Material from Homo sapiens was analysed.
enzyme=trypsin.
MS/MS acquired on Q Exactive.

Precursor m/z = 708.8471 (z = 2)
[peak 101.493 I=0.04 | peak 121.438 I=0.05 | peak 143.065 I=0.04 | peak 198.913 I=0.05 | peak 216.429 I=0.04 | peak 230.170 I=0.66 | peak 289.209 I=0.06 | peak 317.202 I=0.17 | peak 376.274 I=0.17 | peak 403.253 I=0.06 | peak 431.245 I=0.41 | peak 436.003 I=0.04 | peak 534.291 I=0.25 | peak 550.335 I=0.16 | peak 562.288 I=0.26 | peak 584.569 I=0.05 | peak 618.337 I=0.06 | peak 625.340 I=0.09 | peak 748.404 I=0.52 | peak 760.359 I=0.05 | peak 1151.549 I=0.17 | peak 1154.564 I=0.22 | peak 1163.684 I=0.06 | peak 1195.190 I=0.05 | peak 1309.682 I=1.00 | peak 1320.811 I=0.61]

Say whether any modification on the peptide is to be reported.
Yes. On the peptide: a TMT 6/10/11-plex tag on the N-terminus, oxidation on M3, carbamidomethylation on C4 and a TMT 6/10/11-plex tag on K8.

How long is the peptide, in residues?
Number of residues: 8.

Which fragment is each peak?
{"376.274": "y1 +K[TMT6plex]", "550.335": "y3 +SS", "317.202": "b1 +[TMT6plex]-S", "431.245": "b2 +N", "289.209": "a1", "403.253": "a2", "230.170": "cleaved tag"}

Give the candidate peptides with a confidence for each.
[TMT6plex]-SNM[Oxidation]C[Carbamidomethyl]ESSK[TMT6plex] 98%

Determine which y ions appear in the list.
y1 and y3.

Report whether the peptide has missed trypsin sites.
It has none.